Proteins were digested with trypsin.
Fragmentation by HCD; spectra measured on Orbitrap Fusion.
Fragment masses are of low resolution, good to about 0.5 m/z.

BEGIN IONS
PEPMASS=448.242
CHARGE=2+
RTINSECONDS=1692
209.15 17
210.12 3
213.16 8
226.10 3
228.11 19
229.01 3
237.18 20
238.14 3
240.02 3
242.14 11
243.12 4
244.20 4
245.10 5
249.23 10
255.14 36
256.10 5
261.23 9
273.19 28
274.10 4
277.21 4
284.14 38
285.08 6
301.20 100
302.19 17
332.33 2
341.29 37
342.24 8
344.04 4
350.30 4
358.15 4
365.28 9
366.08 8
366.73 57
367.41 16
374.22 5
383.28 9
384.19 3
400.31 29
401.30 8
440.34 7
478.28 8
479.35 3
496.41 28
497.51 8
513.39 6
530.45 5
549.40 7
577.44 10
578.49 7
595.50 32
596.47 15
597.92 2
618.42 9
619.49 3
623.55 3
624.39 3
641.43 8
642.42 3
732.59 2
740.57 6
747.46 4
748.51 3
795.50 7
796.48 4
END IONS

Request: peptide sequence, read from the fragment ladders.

At charge 2+, a precursor m/z of 448.242 gives a neutral mass of 894.469 Da.

y ions: C-terminus first, starting mass water plus a proton (19.018):
y2 255.14: +236.12 = a gap consistent with H + V
y3 383.28: +128.14 = K/Q
y4 496.41: +113.13 = L/I
y5 595.50: +99.09 = V
y6 732.59: +137.09 = H
Between the last y ion and the whole peptide (MH+): 162.89 = Y

b series from the N-terminal end, starting value H+ (1.007):
b2 301.20: +300.19 = a gap consistent with H + Y, or N + W
b3 400.31: +99.11 = V
b4 513.39: +113.08 = L/I
b5 641.43: +128.04 = K/Q
b6 740.57: +99.14 = V
The gap from the last b ion to the whole peptide (MH+, less water) is 136.90, which corresponds to H

The peptide matched here is YHVIQVH; its mass is calculated as 894.471 Da. Telling L from I or K from Q takes more than these masses.

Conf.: almost certain
Annotation:
* 301.20 = b2
* 366.73 = y6^2
* 255.14 = y2
* 595.50 = y5
* 400.31 = b3
* 273.19 = a2
* 496.41 = y4
* 237.18 = y2-H2O
* 596.47 = y5 iso1
* 577.44 = y5-H2O
* 383.28 = y3
* 365.28 = y3-H2O
* 497.51 = y4 iso1
* 641.43 = b5
* 401.30 = b3 iso1
* 513.39 = b4
* 740.57 = b6
* 642.42 = b5 iso1
* 384.19 = y3 iso1
* 732.59 = y6